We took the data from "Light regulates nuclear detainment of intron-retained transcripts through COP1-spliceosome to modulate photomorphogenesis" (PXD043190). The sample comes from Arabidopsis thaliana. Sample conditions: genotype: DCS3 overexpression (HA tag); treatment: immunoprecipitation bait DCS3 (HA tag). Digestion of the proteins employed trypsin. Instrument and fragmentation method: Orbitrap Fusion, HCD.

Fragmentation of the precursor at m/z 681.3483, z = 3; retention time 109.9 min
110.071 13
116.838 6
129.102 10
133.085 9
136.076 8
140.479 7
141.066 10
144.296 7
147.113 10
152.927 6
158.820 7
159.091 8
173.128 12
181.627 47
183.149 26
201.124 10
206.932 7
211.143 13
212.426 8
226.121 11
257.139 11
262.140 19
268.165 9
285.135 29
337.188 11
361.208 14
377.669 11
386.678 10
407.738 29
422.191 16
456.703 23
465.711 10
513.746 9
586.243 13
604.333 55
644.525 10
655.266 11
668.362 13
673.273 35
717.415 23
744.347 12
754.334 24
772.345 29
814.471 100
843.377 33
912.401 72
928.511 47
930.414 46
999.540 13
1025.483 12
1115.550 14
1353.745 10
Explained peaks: 814.47 (y8), 912.40 (b8-H2O), 604.33 (y6), 928.51 (y9), 930.41 (b8), 673.27 (b5), 843.38 (b7), 407.74 (y8²⁺), 285.14 (b2), 772.35 (b6), 183.15 (internal PI-CO), 754.33 (b6-H2O), 456.70 (b8-H2O²⁺), 717.42 (y7), 262.14 (y2), 422.19 (b7²⁺), 361.21 (y3), 211.14 (internal PI), 999.54 (y10), 586.24 (b4), 110.07 (imm H), 173.13 (internal SL-CO), 1025.48 (b9-H2O), 744.35 (a6), 655.27 (b5-H2O), 377.67 (b6-H2O²⁺), 257.14 (a2), 129.10 (y1-H2O), 201.12 (internal SL), 147.11 (y1), 465.71 (b8²⁺), 386.68 (b6²⁺), 268.17 (internal PIG), 159.09 (imm W)
Call: HFWDSVASLANPIGSVVDK
Reliability: firm, 99%
Modified residues: none
Molecular formula: C93H140N24O28
Mass error: -1.9 ppm
Backbone bonds with an ion: 14 of 18
Measured neutral mass: 2041.023 Da
Stretches of unproven order: H1-F2, W3-D4, G14-V16